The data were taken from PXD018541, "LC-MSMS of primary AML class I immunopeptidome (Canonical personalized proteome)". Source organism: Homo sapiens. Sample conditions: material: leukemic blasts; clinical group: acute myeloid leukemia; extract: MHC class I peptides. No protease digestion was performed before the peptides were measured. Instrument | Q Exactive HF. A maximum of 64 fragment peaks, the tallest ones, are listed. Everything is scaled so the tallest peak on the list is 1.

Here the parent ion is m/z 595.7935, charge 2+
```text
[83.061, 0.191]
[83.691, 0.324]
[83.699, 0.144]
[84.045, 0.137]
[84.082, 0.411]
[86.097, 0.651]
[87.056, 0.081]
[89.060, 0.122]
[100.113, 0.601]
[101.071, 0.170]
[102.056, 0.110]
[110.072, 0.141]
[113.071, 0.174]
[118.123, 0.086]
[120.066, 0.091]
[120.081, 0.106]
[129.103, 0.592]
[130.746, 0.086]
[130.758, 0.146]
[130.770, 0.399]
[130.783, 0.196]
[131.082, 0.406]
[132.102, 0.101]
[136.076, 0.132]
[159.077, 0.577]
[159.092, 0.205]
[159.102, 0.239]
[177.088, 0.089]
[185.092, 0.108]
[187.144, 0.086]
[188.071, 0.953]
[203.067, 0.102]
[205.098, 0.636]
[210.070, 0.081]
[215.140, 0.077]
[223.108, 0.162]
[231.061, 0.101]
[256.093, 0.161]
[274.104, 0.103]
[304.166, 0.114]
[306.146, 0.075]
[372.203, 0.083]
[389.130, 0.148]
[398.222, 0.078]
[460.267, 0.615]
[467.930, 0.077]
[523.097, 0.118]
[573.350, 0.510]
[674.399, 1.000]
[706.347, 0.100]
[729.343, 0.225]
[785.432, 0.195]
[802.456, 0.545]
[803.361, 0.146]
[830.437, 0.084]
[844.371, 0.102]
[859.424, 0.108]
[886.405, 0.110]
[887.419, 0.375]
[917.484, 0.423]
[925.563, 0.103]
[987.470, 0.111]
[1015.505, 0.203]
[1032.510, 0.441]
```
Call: ASDDQTIRVW
P(correct): 0.99
Modified residues: none; Formula: C51H79N15O18; Monoisotopic mass: 1189.5728 Da; Share of listed intensity explained: 51%; Bond coverage: 8 of 9; Protein match: Coatomer subunit alpha (COPA, P53621); Location: 111-120; Organism: Homo sapiens; Measured neutral mass: 1189.572 Da; Residues whose order the peaks leave open: A1-S2
Identified fragments: 84.045 imm. Q-NH3; 86.097 imm. L/I; 101.071 imm. Q; 131.082 a2; 159.077 b2; 159.092 imm. W; 187.144 internal TI-CO; 203.067 internal SD; 205.098 y1; 215.140 internal TI; 231.061 internal DD; 256.093 b3-H2O; 274.104 b3; 304.166 y2; 389.130 b4; 460.267 y3; 573.350 y4; 674.399 y5; 785.432 y6-NH3; 802.456 y6; 859.424 a8; 887.419 b8; 917.484 y7; 1032.510 y8